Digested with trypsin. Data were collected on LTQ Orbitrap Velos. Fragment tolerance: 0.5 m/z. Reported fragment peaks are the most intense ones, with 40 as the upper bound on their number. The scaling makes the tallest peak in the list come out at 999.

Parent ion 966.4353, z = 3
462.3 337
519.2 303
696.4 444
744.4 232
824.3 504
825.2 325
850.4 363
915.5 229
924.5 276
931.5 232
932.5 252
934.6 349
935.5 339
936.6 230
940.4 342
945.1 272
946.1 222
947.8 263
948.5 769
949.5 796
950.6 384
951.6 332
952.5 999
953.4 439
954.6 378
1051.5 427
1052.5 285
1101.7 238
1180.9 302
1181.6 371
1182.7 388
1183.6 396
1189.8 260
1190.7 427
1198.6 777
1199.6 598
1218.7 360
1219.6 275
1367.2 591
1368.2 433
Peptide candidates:
1) YQINPQGM(+15.99)DTSSM(+15.99)DVFVQQYADTVK (90%)
PTMs: oxidation on M8 and oxidation on M13 | Molecular formula: C124H189N31O45S2 | Theoretical neutral mass: 2896.2895 Da | Backbone bonds with an ion: 8 of 24 | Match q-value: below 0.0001
Marked peaks:
462.3 337 y4
519.2 303 b4
696.4 444 y6
744.4 232 b6
824.3 504 y7 or y14 2+
825.2 325 unknown
850.4 363 b15 2+
915.5 229 unknown
924.5 276 unknown
931.5 232 unknown
932.5 252 unknown
934.6 349 unknown
935.5 339 unknown
936.6 230 unknown
940.4 342 unknown
945.1 272 unknown
946.1 222 unknown
947.8 263 unknown
948.5 769 b8
949.5 796 unknown
950.6 384 unknown
951.6 332 unknown
952.5 999 y8
953.4 439 y8 iso1
954.6 378 unknown
1051.5 427 y9
1052.5 285 y9 iso1
1101.7 238 b19 2+
1180.9 302 unknown
1181.6 371 unknown
1182.7 388 unknown
1183.6 396 unknown
1189.8 260 y21 2+
1190.7 427 unknown
1198.6 777 y10
1199.6 598 y10 iso1
1218.7 360 b21 2+
1219.6 275 unknown
1367.2 591 unknown
1368.2 433 unknown